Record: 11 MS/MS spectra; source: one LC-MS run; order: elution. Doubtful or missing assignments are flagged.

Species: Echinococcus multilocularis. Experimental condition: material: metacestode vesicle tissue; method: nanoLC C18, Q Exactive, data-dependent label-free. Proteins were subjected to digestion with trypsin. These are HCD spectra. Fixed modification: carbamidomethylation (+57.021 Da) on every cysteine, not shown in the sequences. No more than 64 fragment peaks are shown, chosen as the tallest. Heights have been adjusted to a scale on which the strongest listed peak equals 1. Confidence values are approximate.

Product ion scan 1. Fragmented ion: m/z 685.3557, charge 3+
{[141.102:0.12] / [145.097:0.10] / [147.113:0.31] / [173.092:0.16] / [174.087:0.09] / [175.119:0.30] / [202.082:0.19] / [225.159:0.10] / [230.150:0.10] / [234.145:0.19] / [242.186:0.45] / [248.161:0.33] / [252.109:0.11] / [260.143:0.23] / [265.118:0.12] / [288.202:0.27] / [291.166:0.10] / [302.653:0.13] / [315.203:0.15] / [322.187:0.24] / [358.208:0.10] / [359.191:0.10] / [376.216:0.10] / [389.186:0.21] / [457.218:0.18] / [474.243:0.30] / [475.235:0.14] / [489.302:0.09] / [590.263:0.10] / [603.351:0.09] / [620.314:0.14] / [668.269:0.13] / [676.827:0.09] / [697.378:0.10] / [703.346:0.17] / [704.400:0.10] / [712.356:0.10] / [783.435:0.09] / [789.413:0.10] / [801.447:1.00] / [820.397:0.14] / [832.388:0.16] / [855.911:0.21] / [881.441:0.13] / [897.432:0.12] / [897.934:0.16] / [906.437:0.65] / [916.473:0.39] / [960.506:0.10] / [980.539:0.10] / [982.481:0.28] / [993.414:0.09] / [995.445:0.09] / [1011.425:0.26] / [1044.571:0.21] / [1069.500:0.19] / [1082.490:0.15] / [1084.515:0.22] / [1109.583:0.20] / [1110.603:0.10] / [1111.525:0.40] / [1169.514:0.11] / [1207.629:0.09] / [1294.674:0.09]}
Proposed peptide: LKTATDESYKDPTNLQTK via the M+1 peak (99%)
Formula: C88H145N23O33; Share of listed intensity explained: 47%; Observed mass: 2053.045 Da (M+1 peak)
Peak labels: 801.447 y7+, 906.437 y16++, 242.186 b2+, 916.473 y8+, 248.161 y2+, 147.113 y1+, 1044.571 y9+, 855.911 y15++, 703.346 y12-H2O++, 897.934 y16-NH3++, 173.092 TA internal, 820.397 y14++, 897.432 y16-H2O++, 358.208 y3-H2O+, 376.216 y3+, 359.191 y3-NH3+, 704.400 y6+, 712.356 y12++, 145.097 TA-CO internal, 230.150 y2-H2O+, 225.159 b2-NH3+, 1207.629 y10+, 1294.674 y11+, 783.435 y7-H2O+, 603.351 y5+, 489.302 y4+

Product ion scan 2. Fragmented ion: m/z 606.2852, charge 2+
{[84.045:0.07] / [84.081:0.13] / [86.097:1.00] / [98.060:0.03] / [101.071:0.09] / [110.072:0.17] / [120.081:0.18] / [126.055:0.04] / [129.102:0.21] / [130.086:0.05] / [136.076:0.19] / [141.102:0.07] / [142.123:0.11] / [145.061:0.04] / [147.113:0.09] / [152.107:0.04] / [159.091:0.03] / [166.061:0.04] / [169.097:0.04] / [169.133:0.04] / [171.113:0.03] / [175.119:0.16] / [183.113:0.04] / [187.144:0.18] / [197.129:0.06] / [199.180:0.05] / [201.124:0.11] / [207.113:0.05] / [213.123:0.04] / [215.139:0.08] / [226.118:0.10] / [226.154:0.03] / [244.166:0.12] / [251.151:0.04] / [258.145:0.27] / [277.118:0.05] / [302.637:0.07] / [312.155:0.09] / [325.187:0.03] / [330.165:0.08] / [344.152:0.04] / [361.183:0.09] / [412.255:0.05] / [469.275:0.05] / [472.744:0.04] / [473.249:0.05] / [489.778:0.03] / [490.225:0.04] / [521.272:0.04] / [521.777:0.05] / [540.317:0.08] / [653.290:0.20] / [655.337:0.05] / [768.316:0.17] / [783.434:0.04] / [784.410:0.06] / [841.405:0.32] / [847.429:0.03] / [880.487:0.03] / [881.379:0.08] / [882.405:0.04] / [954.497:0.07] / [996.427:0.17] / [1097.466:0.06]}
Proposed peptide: LTDIDYEGER via the M+1 peak (99%)
Formula: C51H79N13O21; Share of listed intensity explained: 42%; Observed mass: 1210.556 Da (M+1 peak)
Peak labels: 86.097 Imm-L/I, 653.290 y5+, 136.076 Imm-Y, 187.144 a2+, 768.316 y6+, 996.427 y8+, 175.119 y1+, 361.183 y3+, 312.155 b3-H2O+, 215.139 b2+, 330.165 b3+, 84.045 Imm-E-H2O, 197.129 b2-H2O+, 1097.466 y9+, 490.225 y4+

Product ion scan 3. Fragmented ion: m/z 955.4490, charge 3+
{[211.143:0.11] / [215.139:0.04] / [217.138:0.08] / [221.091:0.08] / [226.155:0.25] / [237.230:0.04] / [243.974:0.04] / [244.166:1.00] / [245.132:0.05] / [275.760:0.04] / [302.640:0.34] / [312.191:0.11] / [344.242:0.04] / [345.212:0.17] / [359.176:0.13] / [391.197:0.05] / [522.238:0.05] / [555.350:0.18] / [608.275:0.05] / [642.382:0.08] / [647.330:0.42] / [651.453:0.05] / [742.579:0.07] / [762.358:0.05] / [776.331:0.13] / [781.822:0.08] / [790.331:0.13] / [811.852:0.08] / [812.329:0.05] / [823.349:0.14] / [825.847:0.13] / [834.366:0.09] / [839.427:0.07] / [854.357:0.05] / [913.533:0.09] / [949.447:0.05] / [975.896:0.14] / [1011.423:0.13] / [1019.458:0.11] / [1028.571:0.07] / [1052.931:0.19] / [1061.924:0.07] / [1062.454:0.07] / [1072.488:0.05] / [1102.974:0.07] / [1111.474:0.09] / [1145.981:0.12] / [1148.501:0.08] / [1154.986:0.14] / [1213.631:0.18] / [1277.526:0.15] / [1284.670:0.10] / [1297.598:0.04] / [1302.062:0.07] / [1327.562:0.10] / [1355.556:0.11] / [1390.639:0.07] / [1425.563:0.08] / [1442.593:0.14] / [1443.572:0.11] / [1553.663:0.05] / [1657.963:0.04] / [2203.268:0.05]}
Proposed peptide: YGAQCSRPGCAFSHAGQDATVSPLTPK via the M+1 peak (99%)
Formula: C121H187N37O40S2; Share of listed intensity explained: 61%; Observed mass: 2863.325 Da (M+1 peak)
Peak labels: 244.166 y2+, 226.155 y2-H2O+, 1052.931 b20-H2O++, 555.350 y5+, 1213.631 y12+, 345.212 y3+, 1442.593 b13+, 1154.986 b22++, 975.896 b18++, 823.349 b7+, 790.331 b14++, 1011.423 b19++, 825.847 b15++, 1145.981 b22-H2O++, 1355.556 b12+, 211.143 PL internal, 312.191 PLT internal, 1284.670 y13+, 1327.562 a12+, 913.533 y9+, 1111.474 b21++, 642.382 y6+, 221.091 b2+, 781.822 b14-NH3++, 1425.563 b13-NH3+, 1102.974 b21-NH3++, 1028.571 y10+, 1302.062 b25-NH3++, 949.447 prec-NH3+++, 854.357 b16++, 215.139 LT internal

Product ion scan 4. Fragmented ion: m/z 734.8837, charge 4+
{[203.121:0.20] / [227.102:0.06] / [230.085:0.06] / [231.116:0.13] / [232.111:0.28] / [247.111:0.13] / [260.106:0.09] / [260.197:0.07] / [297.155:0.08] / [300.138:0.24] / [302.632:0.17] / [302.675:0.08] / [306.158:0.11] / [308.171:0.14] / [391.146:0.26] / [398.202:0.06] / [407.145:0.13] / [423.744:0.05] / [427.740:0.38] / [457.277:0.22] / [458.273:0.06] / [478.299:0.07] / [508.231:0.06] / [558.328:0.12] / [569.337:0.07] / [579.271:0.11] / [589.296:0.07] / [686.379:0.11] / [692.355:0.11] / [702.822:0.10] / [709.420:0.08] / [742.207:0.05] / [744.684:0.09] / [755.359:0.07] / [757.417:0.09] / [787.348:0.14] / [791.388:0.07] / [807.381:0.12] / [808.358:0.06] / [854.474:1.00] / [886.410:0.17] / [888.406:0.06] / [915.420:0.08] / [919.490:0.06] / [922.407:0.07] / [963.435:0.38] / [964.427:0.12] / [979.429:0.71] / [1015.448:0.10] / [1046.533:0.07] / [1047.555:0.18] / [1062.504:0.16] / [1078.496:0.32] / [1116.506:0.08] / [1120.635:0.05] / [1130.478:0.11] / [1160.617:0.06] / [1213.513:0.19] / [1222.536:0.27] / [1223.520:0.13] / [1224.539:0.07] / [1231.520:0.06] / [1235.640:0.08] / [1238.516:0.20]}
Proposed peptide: KLQPEIHSEDVVTSHDGSTNGLIAFIK via the M+1 peak (75%)
Observed mass: 2935.506 Da (M+1 peak)
Peak labels: 744.684 b21+++, 709.420 b6+, 1235.640 y12+, 260.197 y2+, 589.296 b10++, 478.299 y4+, 1120.635 y11+, 423.744 b7++

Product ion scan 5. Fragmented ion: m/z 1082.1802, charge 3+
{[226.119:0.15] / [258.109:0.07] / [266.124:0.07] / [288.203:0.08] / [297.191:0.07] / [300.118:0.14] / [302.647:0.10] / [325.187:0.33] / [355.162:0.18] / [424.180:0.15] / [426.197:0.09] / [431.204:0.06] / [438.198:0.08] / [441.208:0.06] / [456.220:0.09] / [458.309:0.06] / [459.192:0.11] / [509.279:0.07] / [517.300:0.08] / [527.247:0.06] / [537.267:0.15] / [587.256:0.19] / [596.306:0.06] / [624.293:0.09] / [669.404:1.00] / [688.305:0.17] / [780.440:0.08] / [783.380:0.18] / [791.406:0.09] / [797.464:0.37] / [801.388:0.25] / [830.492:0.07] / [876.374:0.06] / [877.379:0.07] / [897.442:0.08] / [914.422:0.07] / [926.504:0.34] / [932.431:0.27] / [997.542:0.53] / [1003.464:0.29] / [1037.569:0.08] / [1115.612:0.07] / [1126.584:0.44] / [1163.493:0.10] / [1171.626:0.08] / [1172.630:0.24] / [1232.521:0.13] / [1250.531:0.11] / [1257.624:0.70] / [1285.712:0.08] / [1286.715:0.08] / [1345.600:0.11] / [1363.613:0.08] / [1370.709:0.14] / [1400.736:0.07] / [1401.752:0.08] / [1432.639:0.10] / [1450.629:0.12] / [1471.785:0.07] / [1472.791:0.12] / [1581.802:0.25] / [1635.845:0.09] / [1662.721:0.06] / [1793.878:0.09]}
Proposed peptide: SYAHQTLMACSISPDPNIMEAEQPNGLIR via the M+1 peak (99%)
Formula: C137H219N39O46S3; Share of listed intensity explained: 77%; Observed mass: 3243.519 Da (M+1 peak)
Peak labels: 669.404 y6+, 1257.624 y11+, 997.542 y9+, 1126.584 y10+, 797.464 y7+, 926.504 y8+, 325.187 PNI internal, 1003.464 b9+, 932.431 b8+, 801.388 b7+, 1581.802 y14+, 587.256 b5+, 783.380 b7-H2O+, 355.162 EQP internal, 688.305 b6+, 424.180 PDPN internal, 537.267 PDPNI internal, 226.119 QP internal, 1370.709 y12+, 300.118 SPD internal, 1232.521 b11-H2O+, 1345.600 b12-H2O+, 1250.531 b11+, 1163.493 b10+, 1432.639 b13-H2O+, 426.197 AEQP internal, 791.406 y14++, 1793.878 y16+, 1363.613 b12+, 288.203 y2+, 780.440 y7-NH3+, 897.442 y16++, 258.109 EQ internal, 914.422 b8-H2O+, 266.124 HQ internal, 458.309 y4+, 1662.721 b15+

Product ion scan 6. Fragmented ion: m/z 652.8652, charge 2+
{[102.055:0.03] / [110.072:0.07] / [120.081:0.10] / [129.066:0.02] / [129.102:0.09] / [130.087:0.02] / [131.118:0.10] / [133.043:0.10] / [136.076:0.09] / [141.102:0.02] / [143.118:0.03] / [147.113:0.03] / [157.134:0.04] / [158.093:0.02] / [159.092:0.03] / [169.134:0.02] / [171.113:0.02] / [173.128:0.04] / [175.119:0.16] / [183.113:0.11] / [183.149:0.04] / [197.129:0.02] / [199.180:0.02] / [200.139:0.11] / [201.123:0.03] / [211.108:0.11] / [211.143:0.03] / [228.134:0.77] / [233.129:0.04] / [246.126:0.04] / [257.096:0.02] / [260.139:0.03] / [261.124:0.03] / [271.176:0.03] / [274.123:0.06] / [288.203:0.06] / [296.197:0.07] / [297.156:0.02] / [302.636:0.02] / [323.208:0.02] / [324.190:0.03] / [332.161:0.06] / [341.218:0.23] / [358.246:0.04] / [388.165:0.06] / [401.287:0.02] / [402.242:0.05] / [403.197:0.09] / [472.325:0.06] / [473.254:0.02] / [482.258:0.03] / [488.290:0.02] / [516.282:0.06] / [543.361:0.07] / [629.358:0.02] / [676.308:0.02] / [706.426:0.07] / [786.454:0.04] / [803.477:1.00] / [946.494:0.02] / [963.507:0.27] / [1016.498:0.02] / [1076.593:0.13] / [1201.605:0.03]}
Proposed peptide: LNLCPYAAIIR via the M+1 peak (99%)
Formula: C59H98N16O15S; Share of listed intensity explained: 76%; Observed mass: 1303.716 Da (M+1 peak)
Peak labels: 803.477 y7+, 228.134 b2+, 963.507 y8+, 341.218 b3+, 175.119 y1+, 1076.593 y9+, 211.108 b2-NH3+, 200.139 a2+, 133.043 Imm-C(cam), 403.197 PYAA internal, 136.076 Imm-Y, 706.426 y6+, 543.361 y5+, 274.123 LC internal, 516.282 PYAAI internal, 472.325 y4+, 332.161 PYA internal, 388.165 NLC internal, 288.203 y2+, 402.242 y7++, 233.129 PY-CO internal, 246.126 LC-CO internal, 786.454 y7-NH3+, 261.124 PY internal, 324.190 b3-NH3+, 271.176 y2-NH3+, 482.258 y8++, 401.287 y3+, 323.208 b3-H2O+, 158.093 y1-NH3+

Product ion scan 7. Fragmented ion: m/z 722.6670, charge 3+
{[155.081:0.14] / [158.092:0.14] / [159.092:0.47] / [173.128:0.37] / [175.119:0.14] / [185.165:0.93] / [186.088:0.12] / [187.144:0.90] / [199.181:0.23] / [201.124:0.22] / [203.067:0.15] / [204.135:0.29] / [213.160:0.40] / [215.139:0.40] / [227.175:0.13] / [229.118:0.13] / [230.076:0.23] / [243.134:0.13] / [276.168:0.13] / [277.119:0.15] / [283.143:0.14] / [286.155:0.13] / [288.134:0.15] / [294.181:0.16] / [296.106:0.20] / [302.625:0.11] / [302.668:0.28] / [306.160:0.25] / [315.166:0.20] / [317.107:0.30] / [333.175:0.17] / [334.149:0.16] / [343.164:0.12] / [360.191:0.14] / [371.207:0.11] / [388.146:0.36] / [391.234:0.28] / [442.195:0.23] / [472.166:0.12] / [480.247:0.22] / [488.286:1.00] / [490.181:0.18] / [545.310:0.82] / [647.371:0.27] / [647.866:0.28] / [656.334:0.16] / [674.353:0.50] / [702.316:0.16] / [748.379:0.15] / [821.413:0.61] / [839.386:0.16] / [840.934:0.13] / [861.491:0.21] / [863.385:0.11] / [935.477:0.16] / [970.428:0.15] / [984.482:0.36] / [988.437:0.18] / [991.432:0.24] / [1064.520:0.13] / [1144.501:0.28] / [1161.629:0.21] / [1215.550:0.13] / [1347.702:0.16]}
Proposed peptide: LVTGSEDFTACYFEGPPFK via the M+1 peak (99%)
Formula: C100H141N21O31S; Share of listed intensity explained: 33%; Observed mass: 2164.979 Da (M+1 peak)
Peak labels: 488.286 y4+, 185.165 a2+, 545.310 y5+, 821.413 y7+, 674.353 y6+, 213.160 b2+, 984.482 y8+, 391.234 y3+, 294.181 y2+, 656.334 y6-H2O+, 1215.550 y10+, 276.168 y2-H2O+

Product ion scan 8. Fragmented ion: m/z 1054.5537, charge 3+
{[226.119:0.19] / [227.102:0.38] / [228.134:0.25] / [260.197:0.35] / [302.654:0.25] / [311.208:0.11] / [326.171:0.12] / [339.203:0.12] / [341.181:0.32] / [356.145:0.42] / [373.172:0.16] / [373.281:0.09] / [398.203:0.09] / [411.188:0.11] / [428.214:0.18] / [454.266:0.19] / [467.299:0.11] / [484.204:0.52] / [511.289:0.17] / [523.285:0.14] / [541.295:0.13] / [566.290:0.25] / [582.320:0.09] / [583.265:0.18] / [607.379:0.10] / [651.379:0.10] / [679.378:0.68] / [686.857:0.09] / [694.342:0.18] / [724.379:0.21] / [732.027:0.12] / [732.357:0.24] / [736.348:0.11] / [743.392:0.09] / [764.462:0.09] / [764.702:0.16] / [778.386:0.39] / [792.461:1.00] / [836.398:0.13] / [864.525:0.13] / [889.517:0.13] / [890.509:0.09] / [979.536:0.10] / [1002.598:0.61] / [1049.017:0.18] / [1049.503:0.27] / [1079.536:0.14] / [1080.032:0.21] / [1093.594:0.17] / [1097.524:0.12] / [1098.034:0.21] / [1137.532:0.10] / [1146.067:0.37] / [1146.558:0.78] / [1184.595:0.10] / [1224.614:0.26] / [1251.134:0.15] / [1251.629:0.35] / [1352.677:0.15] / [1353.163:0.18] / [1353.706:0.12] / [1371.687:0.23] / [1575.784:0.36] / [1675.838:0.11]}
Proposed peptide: LPDKGPAIPLPEEQVGFFMNDEKYAILK via the M+2 peak (99%)
Formula: C147H227N33O42S; Share of listed intensity explained: 55%; Observed mass: 3160.639 Da (M+2 peak)
Peak labels: 792.461 b8+, 679.378 b7+, 1002.598 b10+, 484.204 PEEQ internal, 356.145 PEE internal, 1575.784 y13+, 260.197 y2+, 341.181 PDK internal, 1224.614 y10+, 566.290 PDKGPA internal, 1371.687 y11+, 1080.032 y18++ 13C, 226.119 GPA internal, 454.266 b4+, 694.342 PLPEEQ internal, 511.289 b5+, 1093.594 y9+, 373.172 DEK internal, 1079.536 y18++, 864.525 y7+, 889.517 b9+, 326.171 b3+, 1353.706 y24++, 339.203 GPAI internal, 607.379 y5+, 979.536 y8+, 1184.595 y20++, 651.379 a7+, 398.203 PDKG internal, 764.462 a8+, 743.392 b14++, 373.281 y3+

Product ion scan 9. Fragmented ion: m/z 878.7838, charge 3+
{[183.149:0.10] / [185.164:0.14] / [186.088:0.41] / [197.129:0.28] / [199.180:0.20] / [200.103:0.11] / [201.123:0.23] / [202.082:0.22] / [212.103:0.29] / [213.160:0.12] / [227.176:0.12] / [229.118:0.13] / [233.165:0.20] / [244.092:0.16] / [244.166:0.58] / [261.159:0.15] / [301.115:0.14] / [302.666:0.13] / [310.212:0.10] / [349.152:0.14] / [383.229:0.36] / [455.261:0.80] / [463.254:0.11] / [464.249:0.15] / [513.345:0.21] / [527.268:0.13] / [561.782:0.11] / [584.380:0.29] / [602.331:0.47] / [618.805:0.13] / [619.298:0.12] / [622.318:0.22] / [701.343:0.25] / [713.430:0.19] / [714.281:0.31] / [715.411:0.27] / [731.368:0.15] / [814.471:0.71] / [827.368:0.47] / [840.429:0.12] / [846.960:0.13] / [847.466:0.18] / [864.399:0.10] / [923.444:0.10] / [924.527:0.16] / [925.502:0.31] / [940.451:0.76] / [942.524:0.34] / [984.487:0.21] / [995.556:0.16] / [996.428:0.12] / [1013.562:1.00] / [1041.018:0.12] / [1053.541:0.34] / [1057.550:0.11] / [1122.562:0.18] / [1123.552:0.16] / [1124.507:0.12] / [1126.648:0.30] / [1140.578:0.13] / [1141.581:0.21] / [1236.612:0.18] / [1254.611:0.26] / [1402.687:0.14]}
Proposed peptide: GQVNGPLVVSSMEFENEVLFPNPK via the M+3 peak (70%) or GQVN(+0.98)GPLVVSSMEFENEVLFPNPK via the M+2 peak (20%)
The extra dalton could be deamidation or an isotope peak.
Observed mass: 2633.330 Da (M+3 peak)
Peak labels, taking the likeliest candidate: 455.261 y4+, 814.471 y7+, 244.166 y2+, 602.331 y5+, 186.088 b2+, 925.502 y8-H2O+, 715.411 y6+, 847.466 b9-NH3+, 463.254 y8-H2O++, 1057.550 y9+, 310.212 PLV internal

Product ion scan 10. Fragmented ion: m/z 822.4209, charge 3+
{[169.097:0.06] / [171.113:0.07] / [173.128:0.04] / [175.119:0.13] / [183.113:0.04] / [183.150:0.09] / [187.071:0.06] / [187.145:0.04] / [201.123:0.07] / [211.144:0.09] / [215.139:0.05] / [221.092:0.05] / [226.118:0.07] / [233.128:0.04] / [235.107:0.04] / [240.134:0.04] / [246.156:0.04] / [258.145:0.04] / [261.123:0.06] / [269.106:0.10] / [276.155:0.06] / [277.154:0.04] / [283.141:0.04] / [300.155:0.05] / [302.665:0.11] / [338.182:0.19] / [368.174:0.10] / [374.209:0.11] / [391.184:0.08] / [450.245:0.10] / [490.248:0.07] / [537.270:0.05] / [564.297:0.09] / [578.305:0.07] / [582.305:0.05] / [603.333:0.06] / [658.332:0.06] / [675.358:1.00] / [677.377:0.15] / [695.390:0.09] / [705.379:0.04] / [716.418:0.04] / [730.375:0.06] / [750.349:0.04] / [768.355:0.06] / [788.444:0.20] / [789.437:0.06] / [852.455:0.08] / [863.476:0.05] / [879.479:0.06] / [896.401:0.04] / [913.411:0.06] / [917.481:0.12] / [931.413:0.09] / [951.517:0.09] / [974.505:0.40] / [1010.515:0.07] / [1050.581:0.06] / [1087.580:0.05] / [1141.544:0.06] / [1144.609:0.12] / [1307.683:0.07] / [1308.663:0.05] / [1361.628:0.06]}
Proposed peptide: MHVLTIPALSDNYMYLLVDEK (99%)
Formula: C112H177N25O33S2; Mass error: +1.1 ppm; Share of listed intensity explained: 19%; Observed mass: 2464.241 Da
Peak labels: 677.377 b6-H2O+, 368.174 b3+, 269.106 b2+, 564.297 b5-H2O+, 695.390 b6+, 391.184 y3+, 490.248 y4+, 1010.515 y8+, 603.333 y5+, 276.155 y2+, 879.479 y7+, 582.305 b5+, 863.476 b8+, 258.145 y2-H2O+, 716.418 y6+

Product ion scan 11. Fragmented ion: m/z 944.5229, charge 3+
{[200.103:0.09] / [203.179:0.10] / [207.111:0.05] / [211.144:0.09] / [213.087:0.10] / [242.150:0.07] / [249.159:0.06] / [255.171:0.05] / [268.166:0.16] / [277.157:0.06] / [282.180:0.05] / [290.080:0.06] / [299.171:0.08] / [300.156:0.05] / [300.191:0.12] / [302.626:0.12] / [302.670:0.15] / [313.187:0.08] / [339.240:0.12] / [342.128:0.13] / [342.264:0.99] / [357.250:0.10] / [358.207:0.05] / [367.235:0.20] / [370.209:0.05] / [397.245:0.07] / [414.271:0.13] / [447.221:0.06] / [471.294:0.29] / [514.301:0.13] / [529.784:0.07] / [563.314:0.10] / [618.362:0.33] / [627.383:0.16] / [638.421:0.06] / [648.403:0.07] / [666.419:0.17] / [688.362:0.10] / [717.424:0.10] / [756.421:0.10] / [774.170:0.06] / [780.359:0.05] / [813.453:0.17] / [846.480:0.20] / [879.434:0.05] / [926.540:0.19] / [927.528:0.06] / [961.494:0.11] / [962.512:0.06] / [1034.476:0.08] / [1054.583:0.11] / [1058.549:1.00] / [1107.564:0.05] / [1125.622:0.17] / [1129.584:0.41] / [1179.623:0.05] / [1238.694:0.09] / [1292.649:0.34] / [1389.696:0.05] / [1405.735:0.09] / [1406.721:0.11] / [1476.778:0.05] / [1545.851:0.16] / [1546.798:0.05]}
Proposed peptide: SVLPLGVFIEGIQALYAPDEVFGGPLK via the M+2 peak (99%)
Formula: C135H209N29O37; Share of listed intensity explained: 61%; Observed mass: 2830.547 Da (M+2 peak)
Peak labels: 1058.549 y10+, 1129.584 y11+, 1292.649 y12+, 618.362 y6+, 471.294 y5+, 846.480 y8+, 367.235 PLGV internal, 666.419 b7+, 627.383 PLGVFI internal, 268.166 PLG internal, 342.128 PDE internal, 514.301 PLGVF internal, 414.271 y4+, 339.240 y3-H2O+, 300.191 b3+, 961.494 y9+, 717.424 y7+, 357.250 y3+, 213.087 PD internal, 1405.735 y13+, 200.103 QA internal, 211.144 LP internal, 299.171 GIQ internal, 313.187 IQA internal, 529.784 y10++, 242.150 IQ internal, 648.403 b7-H2O+, 397.245 b4+, 277.157 LY internal, 447.221 FIEG internal, 249.159 LY-CO internal, 638.421 a7+, 1476.778 y14+, 282.180 b3-H2O+, 370.209 GIQA internal, 300.156 IEG internal